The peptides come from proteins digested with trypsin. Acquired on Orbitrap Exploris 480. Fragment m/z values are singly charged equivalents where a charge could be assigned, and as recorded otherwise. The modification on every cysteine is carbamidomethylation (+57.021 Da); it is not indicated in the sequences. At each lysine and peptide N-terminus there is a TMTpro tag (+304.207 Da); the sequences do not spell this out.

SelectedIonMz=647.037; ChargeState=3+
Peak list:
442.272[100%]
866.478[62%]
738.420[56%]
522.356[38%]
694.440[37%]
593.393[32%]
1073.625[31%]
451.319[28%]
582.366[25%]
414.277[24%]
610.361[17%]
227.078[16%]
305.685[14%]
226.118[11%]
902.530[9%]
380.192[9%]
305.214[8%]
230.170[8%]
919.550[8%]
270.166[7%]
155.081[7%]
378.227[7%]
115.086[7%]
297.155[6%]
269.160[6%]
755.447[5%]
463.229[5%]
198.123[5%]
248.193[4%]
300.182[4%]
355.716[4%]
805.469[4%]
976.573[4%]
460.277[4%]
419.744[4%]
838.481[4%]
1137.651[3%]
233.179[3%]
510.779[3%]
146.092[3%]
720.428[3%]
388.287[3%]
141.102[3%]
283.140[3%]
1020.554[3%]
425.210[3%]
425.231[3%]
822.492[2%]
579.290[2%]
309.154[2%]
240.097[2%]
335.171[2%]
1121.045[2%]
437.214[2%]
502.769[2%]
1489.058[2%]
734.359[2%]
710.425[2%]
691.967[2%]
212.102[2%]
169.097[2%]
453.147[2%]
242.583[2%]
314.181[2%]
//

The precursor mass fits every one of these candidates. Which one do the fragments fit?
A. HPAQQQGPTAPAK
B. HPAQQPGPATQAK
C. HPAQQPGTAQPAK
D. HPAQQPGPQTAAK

HPAQQPGPQTAAK, choice D.

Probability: 99%
Peak labels: internal PA-CO (141.10); internal PG (155.08); internal PA (169.10); internal QP-CO (198.12); internal QP (226.12); b2++ (270.17); internal QPG (283.14); internal PAQ (297.16); tag ion (305.21); b3++ (305.69); internal QPGP (380.19); a1+ (414.28); internal PAQQ (425.21); b5-NH3++ (425.23); b1+ (442.27); y1+ (451.32); y6++ (460.28); b7++ (510.78); y2+ (522.36); internal PAQQPG (579.29); a3+ (582.37); y3+ (593.39); b3+ (610.36); y4+ (694.44); a4+ (710.43); b4+ (738.42); y5-NH3+ (805.47); y5+ (822.49); a5+ (838.48); b5+ (866.48); y6-NH3+ (902.53); y6+ (919.55); y7+ (976.57); b7+ (1020.55); y8+ (1073.63)